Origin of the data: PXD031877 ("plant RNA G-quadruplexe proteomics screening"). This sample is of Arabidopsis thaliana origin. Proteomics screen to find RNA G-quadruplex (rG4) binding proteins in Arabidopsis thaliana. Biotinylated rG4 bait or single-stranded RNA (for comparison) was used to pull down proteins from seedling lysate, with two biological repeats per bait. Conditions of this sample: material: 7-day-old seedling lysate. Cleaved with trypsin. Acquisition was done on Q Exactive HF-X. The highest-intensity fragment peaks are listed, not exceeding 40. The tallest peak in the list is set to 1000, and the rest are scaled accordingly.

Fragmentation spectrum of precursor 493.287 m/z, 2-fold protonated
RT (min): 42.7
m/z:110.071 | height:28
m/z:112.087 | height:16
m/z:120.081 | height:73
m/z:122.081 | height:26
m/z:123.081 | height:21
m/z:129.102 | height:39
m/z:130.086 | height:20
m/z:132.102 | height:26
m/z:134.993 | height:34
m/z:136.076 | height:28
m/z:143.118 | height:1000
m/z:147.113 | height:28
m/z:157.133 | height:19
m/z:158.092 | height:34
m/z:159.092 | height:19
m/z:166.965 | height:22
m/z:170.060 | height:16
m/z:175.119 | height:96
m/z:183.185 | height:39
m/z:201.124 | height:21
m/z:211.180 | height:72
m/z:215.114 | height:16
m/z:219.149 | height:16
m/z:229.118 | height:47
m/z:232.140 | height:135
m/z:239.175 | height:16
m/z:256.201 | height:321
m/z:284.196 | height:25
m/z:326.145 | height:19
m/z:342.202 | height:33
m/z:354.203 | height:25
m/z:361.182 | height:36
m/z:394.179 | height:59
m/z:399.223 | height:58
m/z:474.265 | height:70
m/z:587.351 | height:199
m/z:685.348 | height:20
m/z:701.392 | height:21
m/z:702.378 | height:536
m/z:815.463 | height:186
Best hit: [+57.0215]-IIDLIEGR - 85%
Mods: carbamidomethylation on the N-terminus | Molecular formula: C43H76N12O14 | Theoretical neutral mass: 984.5604 Da | Intensity explained: 81% | Order not shown by the fragments: none
Ion assignments:
imm(R-NH3) 112.09
a1 143.12
y1-NH3 158.09
y1 175.12
int ID-CO 201.12
y2-NH3 215.11
int ID 229.12
y2 232.14
a2 256.20
b2 284.20
int IDL 342.20
y3 361.18
b3 399.22
y4 474.27
y5 587.35
y6-NH3 685.35
y6 702.38
y7 815.46